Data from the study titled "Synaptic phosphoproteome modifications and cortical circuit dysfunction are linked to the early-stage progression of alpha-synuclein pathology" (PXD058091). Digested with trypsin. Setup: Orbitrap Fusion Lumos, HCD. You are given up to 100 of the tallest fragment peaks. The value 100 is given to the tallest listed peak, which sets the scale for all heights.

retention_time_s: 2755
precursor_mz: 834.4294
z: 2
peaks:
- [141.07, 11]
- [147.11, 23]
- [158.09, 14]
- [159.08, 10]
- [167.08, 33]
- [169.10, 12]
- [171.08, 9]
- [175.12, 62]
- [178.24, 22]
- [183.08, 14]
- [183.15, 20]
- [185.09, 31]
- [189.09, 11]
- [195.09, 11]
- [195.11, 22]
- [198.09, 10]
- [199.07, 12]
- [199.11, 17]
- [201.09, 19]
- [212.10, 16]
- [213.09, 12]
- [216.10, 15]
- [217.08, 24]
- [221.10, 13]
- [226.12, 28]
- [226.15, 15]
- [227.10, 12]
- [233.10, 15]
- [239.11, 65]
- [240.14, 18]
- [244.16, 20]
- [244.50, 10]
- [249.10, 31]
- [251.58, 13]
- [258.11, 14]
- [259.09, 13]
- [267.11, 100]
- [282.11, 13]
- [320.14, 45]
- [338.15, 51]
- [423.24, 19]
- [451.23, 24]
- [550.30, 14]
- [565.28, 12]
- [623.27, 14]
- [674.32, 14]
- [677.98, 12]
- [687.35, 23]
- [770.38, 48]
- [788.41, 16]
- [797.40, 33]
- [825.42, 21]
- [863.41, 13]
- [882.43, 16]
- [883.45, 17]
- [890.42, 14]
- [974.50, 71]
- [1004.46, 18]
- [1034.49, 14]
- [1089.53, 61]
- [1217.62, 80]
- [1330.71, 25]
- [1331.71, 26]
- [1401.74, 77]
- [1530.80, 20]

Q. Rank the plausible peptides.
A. HEAIKDSVTHLFDR (secure)

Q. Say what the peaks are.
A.
* 175.12 = y1
* 550.30 = y4
* 687.35 = y5
* 788.41 = y6
* 974.50 = y8
* 1089.53 = y9
* 1217.62 = y10
* 1330.71 = y11
* 1401.74 = y12
* 1530.80 = y13
* 267.11 = b2
* 338.15 = b3
* 451.23 = b4
* 158.09 = y1-17
* 249.10 = b2-18
* 320.14 = b3-18
* 239.11 = a2
* 825.42 = parent-18^2+
* 183.08 = int. EA-18
* 201.09 = int. EA
* 1331.71 = y11 iso1

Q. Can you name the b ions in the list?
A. b2, b3 and b4.

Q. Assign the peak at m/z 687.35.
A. The peak at m/z 687.35 is assigned to y5, which represents the last 5 residues (HLFDR), charge 1+.

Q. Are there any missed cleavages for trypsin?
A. Count: 1. Location: after K5.